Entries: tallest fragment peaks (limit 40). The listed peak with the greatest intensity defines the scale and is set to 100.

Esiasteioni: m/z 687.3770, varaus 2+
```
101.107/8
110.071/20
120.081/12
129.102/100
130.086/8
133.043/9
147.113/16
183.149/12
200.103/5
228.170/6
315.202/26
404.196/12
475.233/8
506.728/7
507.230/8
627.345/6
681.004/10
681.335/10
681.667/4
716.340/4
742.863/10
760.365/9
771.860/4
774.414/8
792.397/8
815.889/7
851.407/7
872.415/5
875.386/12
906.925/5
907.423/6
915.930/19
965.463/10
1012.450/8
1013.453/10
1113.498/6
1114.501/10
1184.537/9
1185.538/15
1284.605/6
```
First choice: KLIDANTTIPC[Carbamidomethyl]K (0.60)
Fragment assignments:
* 147.113 = y(1)
* 404.196 = y(3)
* 129.102 = y(1)-H2O
* 130.086 = y(1)-NH3
* 101.107 = a(1)
* 133.043 = C(cam) immonium

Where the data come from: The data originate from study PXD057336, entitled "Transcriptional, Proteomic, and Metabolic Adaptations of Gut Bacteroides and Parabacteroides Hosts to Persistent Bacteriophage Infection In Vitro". Peptides were produced with trypsin as the protease. The mass spectrometer used was Orbitrap Exploris 480, with HCD as the fragmentation method.